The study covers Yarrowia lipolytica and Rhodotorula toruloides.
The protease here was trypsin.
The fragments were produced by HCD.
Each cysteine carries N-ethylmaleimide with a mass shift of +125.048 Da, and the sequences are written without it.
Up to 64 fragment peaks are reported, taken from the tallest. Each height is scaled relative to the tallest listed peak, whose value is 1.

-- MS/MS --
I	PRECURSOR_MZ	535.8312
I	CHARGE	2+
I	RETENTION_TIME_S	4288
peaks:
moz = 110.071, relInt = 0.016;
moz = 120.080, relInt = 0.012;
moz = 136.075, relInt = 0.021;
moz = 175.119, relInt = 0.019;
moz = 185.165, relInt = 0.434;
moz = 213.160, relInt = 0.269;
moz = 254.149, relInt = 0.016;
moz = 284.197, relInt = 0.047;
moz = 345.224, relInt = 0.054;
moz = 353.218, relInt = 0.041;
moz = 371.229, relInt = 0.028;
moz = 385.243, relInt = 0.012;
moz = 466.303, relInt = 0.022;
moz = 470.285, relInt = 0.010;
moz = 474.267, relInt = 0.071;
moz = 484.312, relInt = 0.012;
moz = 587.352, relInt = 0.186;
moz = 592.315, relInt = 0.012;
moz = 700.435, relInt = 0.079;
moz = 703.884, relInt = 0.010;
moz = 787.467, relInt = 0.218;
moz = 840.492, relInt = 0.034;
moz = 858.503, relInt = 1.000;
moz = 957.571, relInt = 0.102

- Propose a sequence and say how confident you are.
  IVASILEGLR
Confidence in the match: near certain

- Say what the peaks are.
  175.12 -> y1+; 185.17 -> a2+; 213.16 -> b2+; 284.20 -> b3+; 345.22 -> y3+; 353.22 -> b4-H2O+; 371.23 -> b4+; 385.24 -> int ASIL; 466.30 -> b5-H2O+; 470.29 -> y9-H2O++; 474.27 -> y4+; 484.31 -> b5+; 587.35 -> y5+; 700.44 -> y6+; 787.47 -> y7+; 840.49 -> y8-H2O+; 858.50 -> y8+; 957.57 -> y9+

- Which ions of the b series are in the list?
  b2, b3, b4 and b5.